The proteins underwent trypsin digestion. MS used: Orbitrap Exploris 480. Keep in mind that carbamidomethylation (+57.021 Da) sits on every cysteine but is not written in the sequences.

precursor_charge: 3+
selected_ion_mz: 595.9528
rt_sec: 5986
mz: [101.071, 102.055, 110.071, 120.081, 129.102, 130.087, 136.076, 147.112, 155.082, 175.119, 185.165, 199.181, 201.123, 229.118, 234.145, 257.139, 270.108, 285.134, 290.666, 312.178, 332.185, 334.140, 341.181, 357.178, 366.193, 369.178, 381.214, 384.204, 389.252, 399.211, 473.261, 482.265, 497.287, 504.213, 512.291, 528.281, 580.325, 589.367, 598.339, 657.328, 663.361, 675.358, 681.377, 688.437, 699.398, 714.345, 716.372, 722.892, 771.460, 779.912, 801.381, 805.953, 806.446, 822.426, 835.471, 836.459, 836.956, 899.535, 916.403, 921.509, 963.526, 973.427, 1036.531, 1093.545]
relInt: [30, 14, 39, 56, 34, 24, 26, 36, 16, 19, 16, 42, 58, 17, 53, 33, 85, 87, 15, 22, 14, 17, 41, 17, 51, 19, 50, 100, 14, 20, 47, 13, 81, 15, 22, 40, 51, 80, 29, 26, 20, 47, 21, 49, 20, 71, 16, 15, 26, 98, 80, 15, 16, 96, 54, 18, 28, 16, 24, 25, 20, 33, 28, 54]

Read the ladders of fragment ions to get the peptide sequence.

The precursor ion (m/z 595.9528, charge 3+) has a neutral mass of 1784.837 Da.

Reading from the C-terminal end, the y series starts at water plus a proton (19.018):
y1 147.112: +128.094 = K
y2 234.145: +87.033 = S
y3 381.214: +147.069 = F
y4 528.281: +147.067 = F
y5 657.328: +129.047 = E
y6 714.345: +57.017 = G
y7 801.381: +87.036 = S
y8 916.403: +115.022 = D
y9 973.427: +57.024 = G
Going from the last y ion to the whole peptide (MH+): 812.42 = an unresolved gap

The b series is read from the N-terminus and starts from a proton (1.007):
b2 285.134: +284.127 = a mass that would fit F + H
b3 384.204: +99.070 = V
b4 497.287: +113.083 = L/I
b5 598.339: +101.052 = T

Between the cleavages of b 598.339 and y 973.427, by the precursor mass: 215.09 = a mass that would fit N + T, or Q + S

These steps get as far as [284.127 Da]VLT[215.09 Da]GDSGEFFSK, leaving the gaps open. Each L may be isoleucine.

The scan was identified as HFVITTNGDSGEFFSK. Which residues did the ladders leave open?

HF accounts for the 284.127 gap (calc. 284.127).
TN accounts for the 215.09 gap (calc. 215.091).
The peptide's calculated mass is 1784.837 Da.

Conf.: 99%
Interpreted peaks: 102.055 is E immonium, 110.071 is H immonium, 120.081 is F immonium, 129.102 is y1-H2O, 130.087 is y1-NH3, 147.112 is y1, 234.145 is y2, 257.139 is a2, 285.134 is b2, 290.666 is b5-H2O^2, 334.140 is internal GEF, 366.193 is b3-H2O, 381.214 is y3, 384.204 is b3, 497.287 is b4, 528.281 is y4, 580.325 is b5-H2O, 598.339 is b5, 657.328 is y5, 681.377 is b6-H2O, 714.345 is y6, 801.381 is y7, 916.403 is y8, 973.427 is y9
Likely interfering peptide: DLQM[+15.9949]VSLTLR [z=2] - 175.119 is y1, 229.118 is b2, 357.178 is b3, 389.252 is y3, 504.213 is b4, 589.367 is y5, 688.437 is y6, 835.471 is y7, 963.526 is y8